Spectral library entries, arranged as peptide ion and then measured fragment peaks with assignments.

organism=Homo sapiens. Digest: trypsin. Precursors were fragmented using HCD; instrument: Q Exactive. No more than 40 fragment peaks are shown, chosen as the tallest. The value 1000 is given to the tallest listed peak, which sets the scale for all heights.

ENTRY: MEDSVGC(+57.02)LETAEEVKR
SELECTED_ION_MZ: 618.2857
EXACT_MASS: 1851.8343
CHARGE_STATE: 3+
Ion m/z   I         assignment
233.095   1000      a2
188.074   972
129.102   950
175.119   711       y1
832.448   597       y7
261.090   530       b2
846.415   457
120.081   446
218.059   378       int. GC(+57.02)
258.144   377
961.493   347       y8
147.113   318
660.360   313
130.086   309
173.129   287
402.282   287       y3
731.407   280       y6
136.076   280
531.325   271       y4
240.134   267
170.063   263
1074.583  242       y9
210.025   221
303.213   204       y2
157.133   201
159.113   190
110.071   184
646.317   176       y11^2+
133.043   176       immonium C(cam)
203.067   160       int. DS
140.071   103
314.098   100
244.165   98
284.124   96
257.161   95        y4-H2O^2+
122.060   95
183.112   94
246.126   94
331.142   93        int. GC(+57.02)L
239.150   90
Conf.: firm